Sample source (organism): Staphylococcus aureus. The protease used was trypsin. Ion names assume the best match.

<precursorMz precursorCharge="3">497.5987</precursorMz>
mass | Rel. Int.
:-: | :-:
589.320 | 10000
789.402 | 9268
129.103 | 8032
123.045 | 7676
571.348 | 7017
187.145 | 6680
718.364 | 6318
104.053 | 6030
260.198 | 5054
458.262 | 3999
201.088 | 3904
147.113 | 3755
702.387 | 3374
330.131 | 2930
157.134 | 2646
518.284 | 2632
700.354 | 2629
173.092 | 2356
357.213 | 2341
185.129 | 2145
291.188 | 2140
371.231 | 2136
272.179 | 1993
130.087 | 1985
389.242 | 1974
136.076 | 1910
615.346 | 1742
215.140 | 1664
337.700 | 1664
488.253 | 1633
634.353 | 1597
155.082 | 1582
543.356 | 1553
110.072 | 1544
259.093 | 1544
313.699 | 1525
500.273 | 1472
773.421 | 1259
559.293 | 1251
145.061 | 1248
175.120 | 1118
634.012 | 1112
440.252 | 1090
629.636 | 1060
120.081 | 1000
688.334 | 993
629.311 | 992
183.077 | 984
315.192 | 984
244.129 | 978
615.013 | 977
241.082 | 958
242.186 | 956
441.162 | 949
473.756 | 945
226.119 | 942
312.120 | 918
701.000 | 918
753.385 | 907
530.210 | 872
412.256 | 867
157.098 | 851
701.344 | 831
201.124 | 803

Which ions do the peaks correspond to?
147.113 → y1 +K
260.198 → y2 +L
389.242 → y3 +E
518.284 → y4 +E
589.320 → y5 +A
718.364 → y6 +E
789.402 → y7 +A
215.140 → b2 +TL
458.262 → b4 +KD
571.348 → b5 +I
702.387 → b6 +M
773.421 → b7 +A
129.103 → y1-H2O
130.087 → y1-NH3
242.186 → y2-H2O
371.231 → y3-H2O
500.273 → y4-H2O
700.354 → y6-H2O
701.344 → y6-NH3
440.252 → b4-H2O
187.145 → a2
543.356 → a5
173.092 → int. AE-CO
183.077 → int. AE-H2O
201.088 → int. AE
241.082 → int. EE-H2O
244.129 → int. KD
259.093 → int. EE
312.120 → int. EAE-H2O
330.131 → int. EAE
357.213 → int. LKD
488.253 → int. KDIM
104.053 → immonium M

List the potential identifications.
TLKDIMAEAEELK
Confidence: 99%